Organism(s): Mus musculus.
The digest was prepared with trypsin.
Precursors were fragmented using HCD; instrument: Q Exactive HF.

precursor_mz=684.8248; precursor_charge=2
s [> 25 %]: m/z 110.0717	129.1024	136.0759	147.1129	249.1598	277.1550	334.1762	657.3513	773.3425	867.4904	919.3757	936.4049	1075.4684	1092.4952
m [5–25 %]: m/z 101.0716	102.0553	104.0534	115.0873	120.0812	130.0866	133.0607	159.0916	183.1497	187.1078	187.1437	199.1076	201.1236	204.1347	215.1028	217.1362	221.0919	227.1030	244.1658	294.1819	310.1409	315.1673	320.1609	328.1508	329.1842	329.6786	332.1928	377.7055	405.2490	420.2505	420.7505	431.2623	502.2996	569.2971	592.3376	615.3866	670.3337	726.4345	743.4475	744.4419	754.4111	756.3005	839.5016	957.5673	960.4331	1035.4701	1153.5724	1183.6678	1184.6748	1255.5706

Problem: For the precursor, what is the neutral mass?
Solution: First m/z − 1.00728, then × 2: 1367.635 Da.

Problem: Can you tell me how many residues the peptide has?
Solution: 11 residues in total.

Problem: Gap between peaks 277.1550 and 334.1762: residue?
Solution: It works out to 57.0212, which fits glycine (G) (residue mass 57.0215).

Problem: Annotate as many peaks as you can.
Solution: 136.0759 = imm. Y, 249.1598 = a2, 1092.4952 = y9, 936.4049 = y7, 334.1762 = b3, 277.1550 = b2, 773.3425 = y6, 1075.4684 = y9-17, 919.3757 = y7-17, 120.0812 = imm. F, 1035.4701 = y8, 1255.5706 = y10, 670.3337 = y5, 320.1609 = internal YGV, 133.0607 = y1, 221.0919 = internal YG

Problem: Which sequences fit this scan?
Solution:
1. LYGVYCFRAYN | 99%
Looks chimeric with: MLARGQPLPETLQLAVQGK, charge 3, m/z 684.06; its peaks: 147.1129 = y1, 204.1347 = y2, 332.1928 = y3, 431.2623 = y4, 502.2996 = y5, 615.3866 = y6, 657.3513 = b6, 743.4475 = y7, 867.4904 = b8, 1183.6678 = y11